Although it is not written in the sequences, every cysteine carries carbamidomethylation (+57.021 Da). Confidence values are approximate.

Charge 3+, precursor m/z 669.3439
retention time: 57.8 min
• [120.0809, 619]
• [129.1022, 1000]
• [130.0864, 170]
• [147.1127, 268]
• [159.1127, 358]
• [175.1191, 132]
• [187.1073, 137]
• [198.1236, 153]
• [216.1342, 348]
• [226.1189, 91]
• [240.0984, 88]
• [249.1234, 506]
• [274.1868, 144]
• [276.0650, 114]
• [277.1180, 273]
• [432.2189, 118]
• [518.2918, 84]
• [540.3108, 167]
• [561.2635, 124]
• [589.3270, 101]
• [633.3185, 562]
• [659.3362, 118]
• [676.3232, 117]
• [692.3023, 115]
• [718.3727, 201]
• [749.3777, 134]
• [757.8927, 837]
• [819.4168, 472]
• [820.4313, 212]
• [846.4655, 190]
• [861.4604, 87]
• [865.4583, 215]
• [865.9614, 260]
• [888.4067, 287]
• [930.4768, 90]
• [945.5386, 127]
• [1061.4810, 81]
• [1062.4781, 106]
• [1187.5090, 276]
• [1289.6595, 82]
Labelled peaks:
- 147.1127: y1
- 589.3270: y5
- 718.3727: y6
- 846.4655: y7
- 945.5386: y8
- 1289.6595: y11
- 757.8927: y13++
- 865.4583: y15++
- 277.1180: b2
- 1061.4810: b9
- 129.1022: y1-H2O
- 130.0864: y1-NH3
- 749.3777: y13-NH3++
- 249.1234: a2
- 198.1236: int. PQ-CO
- 216.1342: int. SK
- 226.1189: int. PQ
- 120.0809: immonium F
- 865.9614: y15++ iso1
- 1062.4781: b9 iso1
Proposed peptides: {"FESKPQSQEVKENQTVK": "very high"}
Modifications: none
Elemental formula: C86H140N24O31
From protein: Myosin light chain kinase, smooth muscle (MYLK, Q15746)
Residues: 416-432
Taxon: Homo sapiens
Neutral mass: 2005.010 Da
Residues the ladder does not order: F1-E2, S3-K4, P5-Q6, S7-E9, N13-V16

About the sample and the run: Organism of origin: Homo sapiens. Experimental condition: material: cell line; strain: PEO4. The peptides come from proteins digested with trypsin. Tandem mass spectra were obtained by HCD.